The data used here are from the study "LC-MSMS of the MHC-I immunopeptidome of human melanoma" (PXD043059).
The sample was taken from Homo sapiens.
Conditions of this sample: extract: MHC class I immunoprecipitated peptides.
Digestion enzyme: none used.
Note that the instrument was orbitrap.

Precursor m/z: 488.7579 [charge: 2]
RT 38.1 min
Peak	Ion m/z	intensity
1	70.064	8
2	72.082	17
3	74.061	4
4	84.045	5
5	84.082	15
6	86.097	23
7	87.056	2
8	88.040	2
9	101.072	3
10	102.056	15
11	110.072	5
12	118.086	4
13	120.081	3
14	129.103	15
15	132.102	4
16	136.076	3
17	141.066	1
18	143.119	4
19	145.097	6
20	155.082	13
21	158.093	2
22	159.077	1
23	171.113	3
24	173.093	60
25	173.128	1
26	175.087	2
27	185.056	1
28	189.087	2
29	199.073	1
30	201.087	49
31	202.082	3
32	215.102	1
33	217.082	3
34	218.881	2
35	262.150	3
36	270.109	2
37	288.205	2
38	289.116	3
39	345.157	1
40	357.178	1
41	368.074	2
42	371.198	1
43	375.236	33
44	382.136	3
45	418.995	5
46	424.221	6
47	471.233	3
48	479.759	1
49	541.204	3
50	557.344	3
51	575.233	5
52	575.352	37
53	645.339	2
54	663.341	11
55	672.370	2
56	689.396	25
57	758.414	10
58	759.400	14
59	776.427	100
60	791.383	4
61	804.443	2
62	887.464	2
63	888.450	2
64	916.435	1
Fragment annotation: 132.102 is y1, 288.205 is y2, 375.236 is y3, 575.352 is y5, 689.396 is y6, 776.427 is y7, 201.087 is b2, 557.344 is y5-H2O, 672.370 is y6-NH3, 758.414 is y7-H2O, 759.400 is y7-NH3, 887.464 is y8-H2O, 888.450 is y8-NH3, 270.109 is b3-H2O, 173.093 is a2, 189.087 is int ES-CO, 199.073 is int ES-H2O, 202.082 is int SN, 217.082 is int ES, 289.116 is int SNS, 84.045 is imm. E-H2O, 86.097 is imm. L/I, 87.056 is imm. N, 102.056 is imm. E
First choice: AESNSISRI (prob. 0.99)
Molecular formula: C39H69N13O16
Monoisotopic mass: 975.4985 Da
Explained intensity: 70%
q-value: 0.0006
Protein match: Band 4.1-like protein 4A (EPB41L4A, Q9HCS5)
Organism: Homo sapiens
Measured neutral mass: 975.501 Da
Residues the ladder does not order: A1-E2, S5-I6